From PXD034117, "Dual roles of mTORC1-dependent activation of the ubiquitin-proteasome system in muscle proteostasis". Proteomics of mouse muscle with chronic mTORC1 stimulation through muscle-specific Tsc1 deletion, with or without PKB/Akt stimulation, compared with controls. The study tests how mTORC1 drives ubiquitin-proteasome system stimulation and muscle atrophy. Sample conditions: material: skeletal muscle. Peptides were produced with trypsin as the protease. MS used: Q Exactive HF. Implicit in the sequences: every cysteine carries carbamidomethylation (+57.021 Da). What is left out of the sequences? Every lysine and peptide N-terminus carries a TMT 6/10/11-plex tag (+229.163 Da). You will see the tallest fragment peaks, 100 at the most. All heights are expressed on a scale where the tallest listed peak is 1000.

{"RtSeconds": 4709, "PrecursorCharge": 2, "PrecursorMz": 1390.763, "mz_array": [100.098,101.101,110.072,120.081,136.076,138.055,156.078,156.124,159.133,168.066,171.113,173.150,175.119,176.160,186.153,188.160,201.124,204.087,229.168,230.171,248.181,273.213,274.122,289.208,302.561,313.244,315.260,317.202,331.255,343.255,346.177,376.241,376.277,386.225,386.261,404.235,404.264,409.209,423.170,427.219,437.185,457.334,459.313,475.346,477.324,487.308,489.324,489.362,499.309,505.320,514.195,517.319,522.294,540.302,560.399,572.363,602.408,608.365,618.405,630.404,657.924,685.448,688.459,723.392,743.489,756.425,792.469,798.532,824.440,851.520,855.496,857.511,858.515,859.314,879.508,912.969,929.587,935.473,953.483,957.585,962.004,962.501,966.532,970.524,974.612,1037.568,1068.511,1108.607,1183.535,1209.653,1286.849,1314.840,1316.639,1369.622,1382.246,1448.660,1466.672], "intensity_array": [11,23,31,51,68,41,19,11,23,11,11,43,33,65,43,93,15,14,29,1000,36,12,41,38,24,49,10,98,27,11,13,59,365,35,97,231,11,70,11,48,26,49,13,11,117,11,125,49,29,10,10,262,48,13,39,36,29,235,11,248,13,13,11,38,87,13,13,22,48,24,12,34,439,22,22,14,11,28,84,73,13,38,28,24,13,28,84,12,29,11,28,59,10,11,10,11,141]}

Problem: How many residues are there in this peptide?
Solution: Residue count: 18.

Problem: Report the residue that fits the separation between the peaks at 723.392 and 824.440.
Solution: A gap of 101.048 fits threonine (T), residue mass 101.048.

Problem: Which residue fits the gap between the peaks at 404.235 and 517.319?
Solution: Spacing 113.084 -> leucine or isoleucine (L/I), residue mass 113.084.

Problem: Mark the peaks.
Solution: {"376.277": "y1", "477.324": "y2", "608.365": "y3", "723.392": "y4", "824.440": "y5", "953.483": "y6", "1068.511": "y7", "1183.535": "y8", "1369.622": "y9", "1466.672": "y10", "962.004": "y12^2", "317.202": "b1", "404.235": "b2", "517.319": "b3", "630.404": "b4", "743.489": "b5", "858.515": "b6", "957.585": "b7", "1314.840": "b8", "459.313": "y2-18", "935.473": "y6-18", "1448.660": "y10-18", "386.225": "b2-18", "499.309": "b3-18", "970.524": "b13-17^2", "289.208": "a1", "376.241": "a2", "489.324": "a3", "602.408": "a4", "929.587": "a7", "1286.849": "a8", "1382.246": "p-17^2", "201.124": "SI internal", "457.334": "VK internal", "514.195": "PWDD internal", "572.363": "DVK internal", "685.448": "LDVK internal", "756.425": "KPWD internal", "230.171": "intact tag"}

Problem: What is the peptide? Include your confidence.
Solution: {"SSILLDVKPWDDETDMTK": 0.99}

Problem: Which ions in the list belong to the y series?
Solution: y1, y2, y3, y4, y5, y6, y7, y8, y9, y10 and y12.

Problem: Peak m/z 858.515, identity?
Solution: The ion b6 accounts for m/z 858.515: the first 6 residues (SSILLD), charge 1+.

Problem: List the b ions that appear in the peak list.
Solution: b1, b2, b3, b4, b5, b6, b7 and b8.

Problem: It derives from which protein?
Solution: Elongation factor 1-beta (Eef1b, O70251), residues 140 to 157; it is shared, with other genes numbering 1.